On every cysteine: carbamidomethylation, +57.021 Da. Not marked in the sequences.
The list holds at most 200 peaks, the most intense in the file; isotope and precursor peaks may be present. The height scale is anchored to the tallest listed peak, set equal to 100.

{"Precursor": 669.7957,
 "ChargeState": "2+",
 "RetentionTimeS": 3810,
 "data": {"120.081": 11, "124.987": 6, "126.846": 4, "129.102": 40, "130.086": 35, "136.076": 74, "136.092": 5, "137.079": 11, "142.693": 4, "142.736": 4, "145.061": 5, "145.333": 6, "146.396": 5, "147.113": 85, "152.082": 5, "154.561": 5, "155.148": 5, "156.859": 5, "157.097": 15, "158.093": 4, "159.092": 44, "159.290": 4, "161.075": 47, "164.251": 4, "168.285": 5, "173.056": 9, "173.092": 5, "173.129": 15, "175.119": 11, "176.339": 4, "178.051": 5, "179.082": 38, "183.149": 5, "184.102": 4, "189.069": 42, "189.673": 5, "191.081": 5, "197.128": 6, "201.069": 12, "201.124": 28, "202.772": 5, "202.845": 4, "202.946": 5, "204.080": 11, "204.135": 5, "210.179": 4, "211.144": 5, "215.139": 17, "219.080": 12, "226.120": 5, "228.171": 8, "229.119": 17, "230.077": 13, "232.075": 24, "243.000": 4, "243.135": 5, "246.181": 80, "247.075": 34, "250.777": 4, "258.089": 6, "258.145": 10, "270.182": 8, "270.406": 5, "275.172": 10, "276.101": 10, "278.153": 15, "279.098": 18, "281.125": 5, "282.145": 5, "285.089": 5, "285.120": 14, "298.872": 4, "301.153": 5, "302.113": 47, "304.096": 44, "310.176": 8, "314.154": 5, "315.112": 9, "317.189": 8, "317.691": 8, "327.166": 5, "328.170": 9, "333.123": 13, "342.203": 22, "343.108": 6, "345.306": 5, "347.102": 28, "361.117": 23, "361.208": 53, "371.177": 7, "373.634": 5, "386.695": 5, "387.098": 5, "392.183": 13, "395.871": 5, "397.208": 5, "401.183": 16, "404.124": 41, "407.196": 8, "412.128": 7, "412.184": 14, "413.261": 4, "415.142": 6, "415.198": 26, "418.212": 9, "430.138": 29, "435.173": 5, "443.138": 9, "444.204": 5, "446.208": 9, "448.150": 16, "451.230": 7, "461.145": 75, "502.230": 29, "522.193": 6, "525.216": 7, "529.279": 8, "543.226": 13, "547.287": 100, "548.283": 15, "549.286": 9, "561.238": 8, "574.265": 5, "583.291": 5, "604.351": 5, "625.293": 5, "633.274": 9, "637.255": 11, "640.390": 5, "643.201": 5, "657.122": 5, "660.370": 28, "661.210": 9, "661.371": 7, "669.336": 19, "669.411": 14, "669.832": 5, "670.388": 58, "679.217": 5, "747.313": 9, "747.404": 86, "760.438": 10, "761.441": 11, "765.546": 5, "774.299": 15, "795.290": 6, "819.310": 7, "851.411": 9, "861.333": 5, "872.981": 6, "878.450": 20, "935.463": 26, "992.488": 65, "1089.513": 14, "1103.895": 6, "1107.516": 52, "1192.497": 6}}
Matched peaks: 129.10 [y1-H2O]; 130.09 [y1-NH3]; 145.06 [int(DG-CO)]; 147.11 [y1]; 159.09 [immonium W]; 161.08 [int(GM-CO)]; 173.06 [int(DG)]; 173.13 [int(SI-CO)]; 189.07 [int(GM)]; 201.07 [int(MS-H2O)]; 201.12 [int(SI)]; 204.08 [a2]; 219.08 [int(MS)]; 228.17 [y2-H2O]; 230.08 [int(DGG)]; 232.08 [b2]; 246.18 [y2]; 247.08 [int(MD)]; 258.09 [int(GMS-H2O)]; 276.10 [int(GMS)]; 302.11 [int(WD)]; 304.10 [int(MDG)]; 333.12 [int(GGMS)]; 347.10 [b3]; 361.12 [int(MDGG)]; 361.21 [y3]; 401.18 [int(WDV)]; 404.12 [b4]; 415.20 [int(IWD)]; 443.14 [b5-H2O]; 461.15 [b5]; 502.23 [int(SIWD)]; 529.28 [y4-H2O]; 547.29 [y4]; 660.37 [y5]; 661.21 [b7-H2O]; 661.37 [y5 M+1]; 679.22 [b7]; 747.40 [y6]; 878.45 [y7]; 935.46 [y8]; 992.49 [y9]; 1089.51 [y10-H2O]; 1107.52 [y10]
Possible peptides:
#1 [Carbamyl]-GMDGGMSIWDVK (confidence 99%)
Chemical formula: C56H87N15O19S2
Theoretical neutral mass: 1337.5744 Da
Matched intensity: 58%
From protein: Actin-related protein 2/3 complex subunit 1B (ARPC1B, O15143)
Location: 349-360
Protein's organism: Homo sapiens
Order taken from the database: G1-M2

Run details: The specimen is from Homo sapiens. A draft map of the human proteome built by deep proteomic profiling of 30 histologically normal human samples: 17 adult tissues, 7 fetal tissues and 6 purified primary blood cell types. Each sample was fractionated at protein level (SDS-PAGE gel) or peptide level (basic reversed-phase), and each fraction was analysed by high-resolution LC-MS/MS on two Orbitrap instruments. Sample details: clinical group: histologically normal; time: adult; material: monocytes; extract: basic reversed-phase peptide fractionation; method: basic reversed-phase fractionation, LTQ Orbitrap Elite; fraction: 12. Fragmentation by HCD.